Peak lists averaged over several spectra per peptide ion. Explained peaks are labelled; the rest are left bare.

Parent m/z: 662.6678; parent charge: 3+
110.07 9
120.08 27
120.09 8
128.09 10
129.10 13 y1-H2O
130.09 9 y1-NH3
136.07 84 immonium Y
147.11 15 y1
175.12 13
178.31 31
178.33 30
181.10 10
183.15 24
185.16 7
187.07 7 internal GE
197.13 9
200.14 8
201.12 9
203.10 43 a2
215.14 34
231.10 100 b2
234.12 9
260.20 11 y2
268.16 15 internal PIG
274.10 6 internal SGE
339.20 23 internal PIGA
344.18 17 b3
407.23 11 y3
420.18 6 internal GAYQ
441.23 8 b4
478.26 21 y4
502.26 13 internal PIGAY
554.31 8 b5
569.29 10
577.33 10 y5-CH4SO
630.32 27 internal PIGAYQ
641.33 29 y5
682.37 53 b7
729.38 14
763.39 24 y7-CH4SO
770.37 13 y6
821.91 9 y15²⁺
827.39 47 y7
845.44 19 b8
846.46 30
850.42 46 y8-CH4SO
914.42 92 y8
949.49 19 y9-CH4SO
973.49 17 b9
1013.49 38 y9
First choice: TELPIGAYQVSGEYAM[Oxidation]IK
Match probability: 99%
Elemental formula: C89H140N20O29S
Monoisotopic mass: 1984.9816 Da
Explained intensity: 74%
Bond coverage: 15 of 17
From protein: Delta-aminolevulinic acid dehydratase (hemB, P0ACB2)
Residues: 263-280
Stretches of unproven order: T1-E2, G6-A7

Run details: Sample organism: Escherichia coli. Fragmentation used: HCD.